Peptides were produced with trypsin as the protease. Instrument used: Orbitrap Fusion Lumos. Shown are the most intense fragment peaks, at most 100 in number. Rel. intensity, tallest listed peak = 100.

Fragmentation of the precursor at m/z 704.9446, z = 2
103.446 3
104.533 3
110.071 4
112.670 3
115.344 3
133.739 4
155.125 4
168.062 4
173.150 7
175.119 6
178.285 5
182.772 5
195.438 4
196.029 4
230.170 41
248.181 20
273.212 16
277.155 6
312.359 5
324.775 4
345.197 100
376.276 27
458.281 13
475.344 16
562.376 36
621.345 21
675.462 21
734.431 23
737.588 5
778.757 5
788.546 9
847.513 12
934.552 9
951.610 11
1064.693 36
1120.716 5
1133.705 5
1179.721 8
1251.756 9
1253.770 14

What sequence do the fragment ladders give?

Converting the precursor at m/z 704.9446 (2+) to neutral mass gives 1407.875 Da.

y series, read from the C-terminus, starting from water plus a proton (19.018):
y1 376.276: +357.258 = K(+229.16)
y2 475.344: +99.068 = V
y3 562.376: +87.032 = S
y4 675.462: +113.086 = L/I
y5 788.546: +113.084 = L/I
y6 951.610: +163.064 = Y
y7 1064.693: +113.083 = L/I
Gap from the last y ion to MH+: 344.19 = perhaps D, after taking off the terminal +229.16

b fragments, read from the N-terminus, starting with one proton (1.007):
b1 345.197: +344.190 = perhaps D, after taking off the terminal +229.16
b2 458.281: +113.084 = L/I
b3 621.345: +163.064 = Y
b4 734.431: +113.086 = L/I
b5 847.513: +113.082 = L/I
b6 934.552: +87.039 = S
Step from the last b ion to MH+ less water: 456.32 = tentatively K(+229.16) + V, order unknown

These steps get as far as <gap 344.190>LYLLSVK(+229.16), leaving the gaps open. L = Leu or Ile.

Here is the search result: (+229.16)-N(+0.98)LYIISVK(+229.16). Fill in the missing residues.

(+229.16)-N(+0.98) weighs 344.190, for the gap of 344.190.
Total: 1407.874 Da calculated, 1407.875 Da from the precursor.

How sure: very strong, 99%
Peak assignments:
ion	m/z
cleaved tag	230.170
internal LY	277.155
b1	345.197
y1	376.276
b2	458.281
y2	475.344
y3	562.376
b3	621.345
y4	675.462
b4	734.431
y5	788.546
b5	847.513
b6	934.552
y6	951.610
y7	1064.693